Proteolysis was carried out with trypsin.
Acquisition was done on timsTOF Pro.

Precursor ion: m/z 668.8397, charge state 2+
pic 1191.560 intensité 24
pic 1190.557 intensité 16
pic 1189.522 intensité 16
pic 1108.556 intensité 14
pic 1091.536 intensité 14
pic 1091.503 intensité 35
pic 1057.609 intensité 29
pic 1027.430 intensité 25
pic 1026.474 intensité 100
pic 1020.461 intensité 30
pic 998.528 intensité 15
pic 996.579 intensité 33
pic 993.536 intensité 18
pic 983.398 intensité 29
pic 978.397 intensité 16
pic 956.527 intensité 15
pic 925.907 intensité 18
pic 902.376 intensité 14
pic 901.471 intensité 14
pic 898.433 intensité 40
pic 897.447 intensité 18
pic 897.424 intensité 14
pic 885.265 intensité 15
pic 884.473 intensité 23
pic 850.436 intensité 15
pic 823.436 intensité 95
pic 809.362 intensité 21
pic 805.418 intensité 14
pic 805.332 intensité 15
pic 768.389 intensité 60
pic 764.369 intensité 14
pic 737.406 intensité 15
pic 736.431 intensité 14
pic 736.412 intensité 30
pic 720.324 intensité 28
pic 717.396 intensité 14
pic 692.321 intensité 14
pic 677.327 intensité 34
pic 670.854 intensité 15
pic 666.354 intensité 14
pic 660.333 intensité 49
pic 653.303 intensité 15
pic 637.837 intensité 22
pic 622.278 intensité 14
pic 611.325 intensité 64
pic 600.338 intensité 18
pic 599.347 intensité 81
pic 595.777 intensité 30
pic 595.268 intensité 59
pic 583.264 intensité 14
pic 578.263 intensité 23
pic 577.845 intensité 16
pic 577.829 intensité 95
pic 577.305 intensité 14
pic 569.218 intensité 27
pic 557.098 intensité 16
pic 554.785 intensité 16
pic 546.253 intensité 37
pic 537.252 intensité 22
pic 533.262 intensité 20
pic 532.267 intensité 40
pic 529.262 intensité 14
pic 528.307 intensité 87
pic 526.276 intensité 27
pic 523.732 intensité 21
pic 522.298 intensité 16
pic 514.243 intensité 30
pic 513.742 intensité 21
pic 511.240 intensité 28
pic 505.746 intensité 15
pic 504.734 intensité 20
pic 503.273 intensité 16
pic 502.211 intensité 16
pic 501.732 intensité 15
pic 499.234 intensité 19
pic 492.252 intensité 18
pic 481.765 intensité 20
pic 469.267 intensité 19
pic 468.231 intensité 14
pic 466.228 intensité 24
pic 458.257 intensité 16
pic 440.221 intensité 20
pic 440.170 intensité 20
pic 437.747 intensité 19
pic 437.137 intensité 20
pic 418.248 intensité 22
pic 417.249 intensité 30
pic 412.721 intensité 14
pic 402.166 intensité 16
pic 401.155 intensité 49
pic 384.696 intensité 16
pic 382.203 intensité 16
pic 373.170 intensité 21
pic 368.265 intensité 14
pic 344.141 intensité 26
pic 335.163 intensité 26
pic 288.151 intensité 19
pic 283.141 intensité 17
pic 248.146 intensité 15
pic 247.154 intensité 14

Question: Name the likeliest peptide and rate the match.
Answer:
- N(deam)LDGISHAPNAVK (firm, 99%)

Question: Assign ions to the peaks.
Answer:
- b3, 344.141
- int(DGIS), 373.170
- int(PNAV), 382.203
- b10-H2O^2, 501.732
- b5, 514.243
- y5, 528.307
- b11-H2O^2, 537.252
- b11^2, 546.253
- y11^2, 554.785
- b6-H2O, 583.264
- y6, 599.347
- y12^2, 611.325
- p-NH3^2, 660.333
- b7-H2O, 720.324
- y8-H2O, 805.418
- b8, 809.362
- y8, 823.436
- y10, 993.536
- b10, 1020.461
- b11, 1091.503
- y11-NH3, 1091.536
- y11, 1108.556
- b12, 1190.557

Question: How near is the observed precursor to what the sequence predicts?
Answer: The expected m/z is 668.8464, making the error -10.0 ppm.

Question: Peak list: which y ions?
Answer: y5, y6, y8, y10, y11 and y12.

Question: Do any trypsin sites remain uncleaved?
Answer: No site was missed.

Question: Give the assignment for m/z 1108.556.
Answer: Identity of m/z 1108.556: y11 - the last 11 residues (DGISHAPNAVK), charge 1+.